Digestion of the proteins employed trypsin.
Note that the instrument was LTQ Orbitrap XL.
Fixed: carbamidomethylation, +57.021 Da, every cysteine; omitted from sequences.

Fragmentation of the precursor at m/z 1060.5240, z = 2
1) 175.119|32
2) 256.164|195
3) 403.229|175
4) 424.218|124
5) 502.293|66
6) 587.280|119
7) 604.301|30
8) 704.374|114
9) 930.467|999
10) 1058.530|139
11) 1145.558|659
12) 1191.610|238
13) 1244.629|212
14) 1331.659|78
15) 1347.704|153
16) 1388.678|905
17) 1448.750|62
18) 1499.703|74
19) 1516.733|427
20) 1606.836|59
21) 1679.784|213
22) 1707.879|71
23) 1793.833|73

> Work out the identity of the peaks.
{"175.119": "y1 +R", "403.229": "y3 +VE", "502.293": "y4 +V", "704.374": "y6 +MA", "930.467": "y8 +PE", "1058.530": "y9 +Q", "1145.558": "y10 +S", "1244.629": "y11 +V", "1331.659": "y12 +S", "1388.678": "y13 +G", "1516.733": "y14 +Q", "1679.784": "y15 +Y", "1793.833": "y16 +N", "256.164": "b3 +AAI", "604.301": "b6 +ANY", "1499.703": "y14-NH3", "424.218": "b5-NH3", "587.280": "b6-NH3"}

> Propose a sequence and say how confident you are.
AAIANYQGSVSQPEMAVVER - 99%